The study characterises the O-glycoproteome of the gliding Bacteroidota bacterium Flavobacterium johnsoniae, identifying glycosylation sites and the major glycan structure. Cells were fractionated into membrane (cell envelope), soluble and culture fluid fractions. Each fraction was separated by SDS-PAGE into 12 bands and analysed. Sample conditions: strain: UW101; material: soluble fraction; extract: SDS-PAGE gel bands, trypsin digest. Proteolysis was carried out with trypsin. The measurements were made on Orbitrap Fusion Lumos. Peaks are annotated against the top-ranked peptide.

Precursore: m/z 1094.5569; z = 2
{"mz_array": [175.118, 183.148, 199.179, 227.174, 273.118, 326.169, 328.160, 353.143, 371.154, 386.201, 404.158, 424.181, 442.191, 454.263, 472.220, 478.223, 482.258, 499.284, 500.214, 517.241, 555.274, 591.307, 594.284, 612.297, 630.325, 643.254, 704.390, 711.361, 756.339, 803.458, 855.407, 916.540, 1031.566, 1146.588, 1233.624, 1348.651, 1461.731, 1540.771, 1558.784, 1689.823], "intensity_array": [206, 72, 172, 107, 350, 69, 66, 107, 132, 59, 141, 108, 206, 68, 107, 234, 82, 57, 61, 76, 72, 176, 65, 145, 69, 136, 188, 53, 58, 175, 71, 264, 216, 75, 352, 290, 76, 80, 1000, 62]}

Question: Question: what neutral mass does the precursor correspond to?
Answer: The neutral mass is 2187.099 Da, from (m/z − 1.00728) × 2.

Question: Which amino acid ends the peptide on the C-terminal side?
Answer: Residue: arginine (R).

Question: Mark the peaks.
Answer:
1558.784,y14
1233.624,y11
273.118,y2-NH3
1348.651,y12
916.540,y8
478.223,y4
1031.566,y9
175.118,y1
704.390,y6
591.307,y5
803.458,y7
199.179,a2
404.158,internal-TGNM
643.254,internal-PIDSDD
227.174,b2
482.258,b5-NH3
1540.771,y14-H2O
1461.731,y13
1146.588,y10
326.169,internal-PID
630.325,b6
1689.823,y15
386.201,internal-ITGN
499.284,b5

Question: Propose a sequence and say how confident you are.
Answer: IITGNMPIDSDDIVIISTDR
How sure: 99%
Alternatives: n/a

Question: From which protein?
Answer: Diacylglycerol kinase, catalytic region (Fjoh_1862, A5FIS1), residues 232 to 251.

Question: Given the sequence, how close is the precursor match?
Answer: The calculated m/z is 1094.5619, so the error is -4.6 ppm.

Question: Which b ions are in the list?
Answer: b2, b5 and b6.

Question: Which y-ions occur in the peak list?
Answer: y1, y4, y5, y6, y7, y8, y9, y10, y11, y12, y13, y14 and y15.